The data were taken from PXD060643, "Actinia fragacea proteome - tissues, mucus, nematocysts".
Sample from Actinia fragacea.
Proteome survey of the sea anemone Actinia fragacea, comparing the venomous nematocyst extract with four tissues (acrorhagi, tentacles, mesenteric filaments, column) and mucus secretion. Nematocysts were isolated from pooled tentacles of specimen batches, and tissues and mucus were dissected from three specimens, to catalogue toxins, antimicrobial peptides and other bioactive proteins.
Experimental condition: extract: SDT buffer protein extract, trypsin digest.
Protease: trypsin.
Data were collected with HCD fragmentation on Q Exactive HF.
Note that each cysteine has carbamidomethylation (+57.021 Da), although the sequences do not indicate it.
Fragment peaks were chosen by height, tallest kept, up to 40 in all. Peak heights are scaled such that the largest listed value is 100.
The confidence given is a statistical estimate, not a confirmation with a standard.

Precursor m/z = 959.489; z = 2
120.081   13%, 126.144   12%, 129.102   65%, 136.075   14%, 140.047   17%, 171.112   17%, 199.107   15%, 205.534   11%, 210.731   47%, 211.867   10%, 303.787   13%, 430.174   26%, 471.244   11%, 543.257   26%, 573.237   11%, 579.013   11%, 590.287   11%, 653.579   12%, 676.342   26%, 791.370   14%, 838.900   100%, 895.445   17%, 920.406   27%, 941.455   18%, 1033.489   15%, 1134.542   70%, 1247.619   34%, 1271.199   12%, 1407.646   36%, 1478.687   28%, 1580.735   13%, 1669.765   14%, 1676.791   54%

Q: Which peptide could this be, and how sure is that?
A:
- KIPTACITIEDAEMLGR | 99%

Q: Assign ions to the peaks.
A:
838.900 y15++
1134.542 y10
1676.791 y15
1407.646 y12
1247.619 y11
1478.687 y13
920.406 y8
430.174 int PTAC
676.342 y6
543.257 int PTACI
171.112 int LG
895.445 y16++
199.107 int PT
1033.489 y9
791.370 y7

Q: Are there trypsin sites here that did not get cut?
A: The enzyme failed to cut after K1, giving a count of 1.

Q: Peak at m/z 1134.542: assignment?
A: That peak, m/z 1134.542, is y10: the last 10 residues (TIEDAEMLGR), charge 1+.

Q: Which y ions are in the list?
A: y6, y7, y8, y9, y10, y11, y12, y13, y15 and y16.

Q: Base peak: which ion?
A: Peak m/z 838.900 -> y15++: the last 15 residues (PTACITIEDAEMLGR), charge 2+.